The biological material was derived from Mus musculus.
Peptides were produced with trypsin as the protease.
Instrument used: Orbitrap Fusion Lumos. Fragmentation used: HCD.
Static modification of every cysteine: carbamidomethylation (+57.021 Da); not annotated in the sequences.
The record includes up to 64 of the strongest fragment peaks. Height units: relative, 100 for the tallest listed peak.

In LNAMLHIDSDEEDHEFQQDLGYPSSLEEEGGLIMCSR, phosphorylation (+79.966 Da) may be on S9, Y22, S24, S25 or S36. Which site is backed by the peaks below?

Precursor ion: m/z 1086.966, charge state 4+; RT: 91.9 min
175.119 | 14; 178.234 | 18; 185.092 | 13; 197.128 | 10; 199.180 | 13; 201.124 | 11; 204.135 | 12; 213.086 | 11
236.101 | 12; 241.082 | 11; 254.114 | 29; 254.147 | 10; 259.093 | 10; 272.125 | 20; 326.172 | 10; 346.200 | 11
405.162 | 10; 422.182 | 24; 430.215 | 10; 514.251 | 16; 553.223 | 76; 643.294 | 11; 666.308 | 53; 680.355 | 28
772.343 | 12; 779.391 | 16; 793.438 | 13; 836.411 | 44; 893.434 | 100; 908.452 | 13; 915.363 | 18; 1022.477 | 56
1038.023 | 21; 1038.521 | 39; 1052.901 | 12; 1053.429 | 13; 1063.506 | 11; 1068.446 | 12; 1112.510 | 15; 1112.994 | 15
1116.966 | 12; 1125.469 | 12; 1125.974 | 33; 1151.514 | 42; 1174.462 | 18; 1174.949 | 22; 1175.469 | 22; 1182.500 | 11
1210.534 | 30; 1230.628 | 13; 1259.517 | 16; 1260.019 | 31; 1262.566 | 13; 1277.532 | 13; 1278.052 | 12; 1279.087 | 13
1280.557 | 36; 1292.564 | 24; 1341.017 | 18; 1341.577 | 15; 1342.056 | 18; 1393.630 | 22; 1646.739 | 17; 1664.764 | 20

The modification is located at S9, i.e. LNAMLHIDS(+79.97)DEEDHEFQQDLGYPSSLEEEGGLIMCSR. The signal assigned to b15++ at 915.363, b19++ at 1174.462 and b21++ at 1259.517 is compatible with S9 and not with Y22. The signal assigned to b15++ at 915.363, b19++ at 1174.462 and y15+ at 1664.764 is compatible with S9 and not with S24. A fit to b15++ at 915.363, b19++ at 1174.462 and y15+ at 1664.764 is obtained with S9 and not with S25.

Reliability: 0.99
Annotated peaks:
* 175.12 = y1+
* 185.09 = internal PS
* 201.12 = internal SL
* 241.08 = internal EE-H2O
* 254.11 = internal PSS-H2O
* 259.09 = internal EE
* 272.13 = internal PSS
* 405.16 = internal IMC
* 422.18 = y3+
* 430.22 = b4+
* 514.25 = internal PSSLE
* 553.22 = y4+
* 643.29 = internal PSSLEE
* 666.31 = y5+
* 680.36 = b6+
* 779.39 = y6+
* 793.44 = b7+
* 836.41 = y7+
* 893.43 = y8+
* 915.36 = b15++
* 1022.48 = y9+
* 1112.51 = y20-NH3++
* 1125.47 = b19-H3PO4++
* 1151.51 = y10+
* 1174.46 = b19++
* 1210.53 = b21-H3PO4++
* 1259.52 = b21++
* 1260.02 = b21++ isotope
* 1280.56 = y11+
* 1646.74 = y15-H2O+
* 1664.76 = y15+